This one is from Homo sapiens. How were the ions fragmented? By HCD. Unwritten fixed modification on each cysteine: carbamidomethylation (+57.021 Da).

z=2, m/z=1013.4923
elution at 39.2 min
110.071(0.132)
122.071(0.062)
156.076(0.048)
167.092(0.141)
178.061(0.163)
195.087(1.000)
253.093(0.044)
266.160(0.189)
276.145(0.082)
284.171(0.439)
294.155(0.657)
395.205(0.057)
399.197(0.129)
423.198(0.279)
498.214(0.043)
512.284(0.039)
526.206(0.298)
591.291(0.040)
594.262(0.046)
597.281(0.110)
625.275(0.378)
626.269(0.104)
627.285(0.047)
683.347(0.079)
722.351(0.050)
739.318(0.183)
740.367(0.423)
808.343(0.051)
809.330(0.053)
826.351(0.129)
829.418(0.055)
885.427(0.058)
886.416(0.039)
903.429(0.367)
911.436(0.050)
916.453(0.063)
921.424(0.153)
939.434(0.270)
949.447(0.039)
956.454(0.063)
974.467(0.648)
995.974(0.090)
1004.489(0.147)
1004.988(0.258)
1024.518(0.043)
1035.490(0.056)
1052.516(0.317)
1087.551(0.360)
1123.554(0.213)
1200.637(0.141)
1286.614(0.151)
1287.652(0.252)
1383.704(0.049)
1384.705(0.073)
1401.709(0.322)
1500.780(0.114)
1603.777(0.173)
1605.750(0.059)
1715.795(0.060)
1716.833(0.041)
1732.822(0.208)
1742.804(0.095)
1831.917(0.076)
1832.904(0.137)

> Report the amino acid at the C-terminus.
The residue is lysine (K).

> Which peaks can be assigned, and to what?
974.467: y9+, 284.171: y2+, 740.367: y7+, 625.275: b5+, 903.429: y8+, 1087.551: y10+, 1401.709: y13+, 1052.516: b9+, 526.206: b4+, 939.434: b8+, 1004.988: precursor-NH3++, 1123.554: b10+, 266.160: y2-H2O+, 739.318: b6+, 921.424: b8-H2O+, 1286.614: b11+, 1004.489: precursor-H2O++, 1200.637: y11+, 110.071: Imm-H, 826.351: b7+, 399.197: y3+, 1500.780: y14+, 597.281: a5+, 1742.804: b16+, 683.347: y6+, 1384.705: y13-H2O+ isotope, 956.454: y9-H2O+, 885.427: y8-H2O+, 1035.490: b9-NH3+, 809.330: b7-NH3+, 808.343: b7-H2O+, 722.351: y7-H2O+, 911.436: a8+, 1383.704: y13-H2O+, 253.093: int(DH), 498.214: a4+, 1024.518: a9+, 512.284: y4+

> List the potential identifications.
HVECVNSLIAYGGNIDHK - 99%

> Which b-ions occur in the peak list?
b4, b5, b6, b7, b8, b9, b10, b11 and b16.

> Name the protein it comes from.
Ankyrin repeat and SOCS box protein 9 (ASB9, Q96DX5), residues 146 to 163.

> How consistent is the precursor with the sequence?
The m/z calculates to 1013.4942, so the error is -1.9 ppm.